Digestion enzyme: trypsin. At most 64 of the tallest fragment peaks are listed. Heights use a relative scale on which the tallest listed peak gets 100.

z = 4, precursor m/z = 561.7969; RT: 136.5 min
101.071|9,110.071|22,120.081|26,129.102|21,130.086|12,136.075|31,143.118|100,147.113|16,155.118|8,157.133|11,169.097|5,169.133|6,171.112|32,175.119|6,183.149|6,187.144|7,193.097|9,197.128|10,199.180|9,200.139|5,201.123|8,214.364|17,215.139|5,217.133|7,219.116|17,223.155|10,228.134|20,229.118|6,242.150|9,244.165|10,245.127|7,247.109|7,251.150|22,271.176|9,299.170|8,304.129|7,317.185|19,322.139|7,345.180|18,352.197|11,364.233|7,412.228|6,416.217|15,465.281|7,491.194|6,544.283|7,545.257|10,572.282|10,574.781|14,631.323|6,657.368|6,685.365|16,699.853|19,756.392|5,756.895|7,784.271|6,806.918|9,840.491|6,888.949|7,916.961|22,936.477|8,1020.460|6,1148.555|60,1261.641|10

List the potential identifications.
GLGALGYTLHLPDEEDRFLK
Assignment confidence: very high

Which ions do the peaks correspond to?
110.071 is imm(H) | 120.081 is imm(F) | 129.102 is y1-H2O | 130.086 is y1-NH3 | 136.075 is imm(Y) | 143.118 is a2 | 147.113 is y1 | 171.112 is b2 | 187.144 is int(TL-CO) | 197.128 is int(TL-H2O) | 200.139 is a3 | 215.139 is int(TL) | 223.155 is int(LH-CO) | 228.134 is b3 | 242.150 is int(LGA) | 251.150 is int(LH) | 271.176 is a4 | 299.170 is b4 | 304.129 is int(GYT-H2O) | 322.139 is int(GYT) | 352.197 is int(TLH) | 364.233 is int(LHL) | 465.281 is int(TLHL) | 574.781 is y9++ | 631.323 is y10++ | 699.853 is y11++ | 756.392 is y12++ | 756.895 is y12++ M+1 | 806.918 is y13++ | 916.961 is y15++ | 936.477 is y7 | 1148.555 is y9 | 1261.641 is y10

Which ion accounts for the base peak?
That peak, m/z 143.118, is a2: the first 2 residues (GL), charge 1+, minus CO.

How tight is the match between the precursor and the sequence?
The error is -0.1 ppm, given a calculated m/z of 561.7969.